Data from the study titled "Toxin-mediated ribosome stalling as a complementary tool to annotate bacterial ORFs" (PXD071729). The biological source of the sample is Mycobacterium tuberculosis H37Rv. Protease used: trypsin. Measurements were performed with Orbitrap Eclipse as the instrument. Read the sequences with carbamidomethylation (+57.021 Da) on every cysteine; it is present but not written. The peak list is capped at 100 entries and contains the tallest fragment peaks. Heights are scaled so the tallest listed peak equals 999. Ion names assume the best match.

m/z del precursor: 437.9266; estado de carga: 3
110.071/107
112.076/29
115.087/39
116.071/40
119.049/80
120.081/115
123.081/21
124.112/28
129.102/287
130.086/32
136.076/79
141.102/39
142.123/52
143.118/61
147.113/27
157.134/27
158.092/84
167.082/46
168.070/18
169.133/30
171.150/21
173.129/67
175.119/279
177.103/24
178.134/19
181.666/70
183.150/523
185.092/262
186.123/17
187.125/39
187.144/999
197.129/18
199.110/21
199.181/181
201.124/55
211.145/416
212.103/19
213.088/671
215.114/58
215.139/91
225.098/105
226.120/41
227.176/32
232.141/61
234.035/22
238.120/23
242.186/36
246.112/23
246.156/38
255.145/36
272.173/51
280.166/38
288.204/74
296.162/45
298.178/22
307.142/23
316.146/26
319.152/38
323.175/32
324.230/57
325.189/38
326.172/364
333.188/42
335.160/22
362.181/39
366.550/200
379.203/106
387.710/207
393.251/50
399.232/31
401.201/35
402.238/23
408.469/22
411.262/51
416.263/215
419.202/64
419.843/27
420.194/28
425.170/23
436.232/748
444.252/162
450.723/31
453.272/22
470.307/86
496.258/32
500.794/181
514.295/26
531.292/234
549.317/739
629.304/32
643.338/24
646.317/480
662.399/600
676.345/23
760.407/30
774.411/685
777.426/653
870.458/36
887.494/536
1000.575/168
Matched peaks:
187.144 → a2
549.317 → y9++
774.411 → y6
887.494 → y7
183.150 → int LP-CO
646.317 → y5
211.145 → int LP
175.119 → y1
531.292 → y4
416.263 → y3
387.710 → y6++
366.550 → y9+++
500.794 → y8++
199.181 → int LI-CO
1000.575 → y8
444.252 → y7++
215.139 → b2
158.092 → y1-NH3
288.204 → y2
324.230 → int LPL
242.186 → int IK
227.176 → int LI
399.232 → y3-NH3
197.129 → b2-H2O
Shortlist:
#1 TLPLIKDDQLR (0.99)
Modifications: none
Precursor mass error: +1.7 ppm
Share of listed intensity explained: 51%
Precursor neutral mass: 1310.758 Da